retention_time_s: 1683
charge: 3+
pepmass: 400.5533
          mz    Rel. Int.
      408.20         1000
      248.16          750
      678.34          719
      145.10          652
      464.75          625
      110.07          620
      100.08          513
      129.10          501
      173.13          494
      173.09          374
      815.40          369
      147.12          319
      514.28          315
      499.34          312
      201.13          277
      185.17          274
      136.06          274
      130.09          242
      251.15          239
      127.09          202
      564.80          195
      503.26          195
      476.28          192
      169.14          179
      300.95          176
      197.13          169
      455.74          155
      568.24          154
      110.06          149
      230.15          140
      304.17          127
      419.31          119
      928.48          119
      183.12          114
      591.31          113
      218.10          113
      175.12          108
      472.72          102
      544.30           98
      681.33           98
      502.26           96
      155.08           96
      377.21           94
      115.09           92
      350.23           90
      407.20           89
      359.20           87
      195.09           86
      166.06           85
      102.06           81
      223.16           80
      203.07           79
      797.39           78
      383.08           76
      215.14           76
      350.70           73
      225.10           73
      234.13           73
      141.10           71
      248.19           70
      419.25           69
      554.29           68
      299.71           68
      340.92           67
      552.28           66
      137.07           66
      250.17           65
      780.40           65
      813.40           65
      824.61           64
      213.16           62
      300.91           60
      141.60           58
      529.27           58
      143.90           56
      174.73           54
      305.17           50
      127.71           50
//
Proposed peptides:
1. ATVLHSDVETK	99%
Molecular formula: C51H86N14O19 | Calculated monoisotopic mass: 1198.6194 Da | Share of listed intensity explained: 65% | Order not shown by the fragments: none
Annotation: 102.06 imm. E, 110.07 imm. H, 129.10 y1-H2O, 130.09 y1-NH3, 145.10 a2, 147.12 y1, 155.08 b2-H2O, 173.09 b2, 173.13 int(TV-CO), 183.12 int(TV-H2O), 185.17 int(VL-CO), 201.13 int(TV), 203.07 int(SD), 213.16 int(VL), 223.16 int(LH-CO), 225.10 int(HS), 230.15 y2-H2O, 248.16 y2, 251.15 int(LH), 359.20 y3-H2O, 377.21 y3, 408.20 y7++, 455.74 y8-H2O++, 464.75 y8++, 476.28 y4, 514.28 y9++, 564.80 y10++, 591.31 y5, 678.34 y6, 797.39 y7-H2O, 815.40 y7, 928.48 y8

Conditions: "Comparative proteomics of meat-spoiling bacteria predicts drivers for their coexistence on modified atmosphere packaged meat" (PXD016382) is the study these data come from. Recorded for this sample: material: bacterial cells; medium: meat simulation medium; time: exponential growth phase. Proteins were subjected to digestion with trypsin. Run on Q Exactive HF-X, fragmented with HCD.